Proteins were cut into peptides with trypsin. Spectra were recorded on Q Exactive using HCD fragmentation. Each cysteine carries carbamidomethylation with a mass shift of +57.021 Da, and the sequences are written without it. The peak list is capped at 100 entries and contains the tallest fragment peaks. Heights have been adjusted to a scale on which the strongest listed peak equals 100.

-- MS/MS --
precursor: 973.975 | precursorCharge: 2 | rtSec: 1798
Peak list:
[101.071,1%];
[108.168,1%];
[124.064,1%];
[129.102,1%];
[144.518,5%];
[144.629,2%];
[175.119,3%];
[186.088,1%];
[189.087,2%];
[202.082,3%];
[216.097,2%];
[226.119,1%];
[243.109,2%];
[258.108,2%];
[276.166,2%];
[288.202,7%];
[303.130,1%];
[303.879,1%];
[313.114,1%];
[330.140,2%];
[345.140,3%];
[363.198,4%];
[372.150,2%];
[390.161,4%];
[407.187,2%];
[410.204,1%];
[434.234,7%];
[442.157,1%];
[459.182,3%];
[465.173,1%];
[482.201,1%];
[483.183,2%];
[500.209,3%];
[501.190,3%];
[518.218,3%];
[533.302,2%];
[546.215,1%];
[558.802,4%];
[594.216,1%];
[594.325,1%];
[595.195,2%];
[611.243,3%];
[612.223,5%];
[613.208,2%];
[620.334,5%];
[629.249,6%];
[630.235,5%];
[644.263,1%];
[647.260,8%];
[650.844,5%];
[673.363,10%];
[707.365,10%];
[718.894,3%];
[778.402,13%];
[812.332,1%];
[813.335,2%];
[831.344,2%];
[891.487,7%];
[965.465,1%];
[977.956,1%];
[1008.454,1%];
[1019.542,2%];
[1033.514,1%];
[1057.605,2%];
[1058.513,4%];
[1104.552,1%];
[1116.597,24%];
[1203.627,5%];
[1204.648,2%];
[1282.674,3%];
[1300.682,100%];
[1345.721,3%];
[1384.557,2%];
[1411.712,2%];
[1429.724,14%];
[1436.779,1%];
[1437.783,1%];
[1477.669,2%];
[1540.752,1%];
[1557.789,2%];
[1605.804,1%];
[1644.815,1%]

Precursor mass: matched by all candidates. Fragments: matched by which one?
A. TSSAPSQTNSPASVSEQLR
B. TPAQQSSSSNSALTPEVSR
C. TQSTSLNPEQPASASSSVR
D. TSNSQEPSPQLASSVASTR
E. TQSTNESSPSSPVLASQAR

Result: D, TSNSQEPSPQLASSVASTR. Match counts for b and y ions: 3 for A, 1 for B, 1 for C, 24 for D and 1 for E.

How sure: 99%
Assignments:
| m/z | ion |
|---|---|
| 1300.68 | y(13) |
| 1116.60 | y(11) |
| 1429.72 | y(14) |
| 778.40 | y(8) |
| 707.37 | y(7) |
| 647.26 | b(6) |
| 891.49 | y(9) |
| 434.23 | y(4) |
| 629.25 | b(6)-H2O |
| 1203.63 | y(12) |
| 650.84 | y(13)++ |
| 630.24 | b(6)-NH3 |
| 620.33 | y(6) |
| 558.80 | y(11)++ |
| 363.20 | y(3) |
| 390.16 | b(4) |
| 518.22 | b(5) |
| 175.12 | y(1) |
| 500.21 | b(5)-H2O |
| 1282.67 | y(13)-H2O |
| 202.08 | int SN |
| 459.18 | int NSQE |
| 345.14 | int SQE |
| 501.19 | b(5)-NH3 |
| 258.11 | int QE |
| 1411.71 | y(14)-H2O |
| 330.14 | int NSQ |
| 216.10 | int SQ |
| 372.15 | b(4)-H2O |
| 1557.79 | y(15) |
| 533.30 | y(5) |
| 276.17 | y(2) |
| 1019.54 | y(10) |
| 813.34 | b(8)-H2O |
| 189.09 | b(2) |
| 831.34 | b(8) |
| 1644.82 | y(16) |
| 101.07 | imm Q |
| 965.47 | parent-NH3++ |
| 226.12 | int PQ |
| 303.13 | b(3) |
| 594.33 | int PSPQLA |
| 410.20 | int PSPQ |
| 1540.75 | y(15)-NH3 |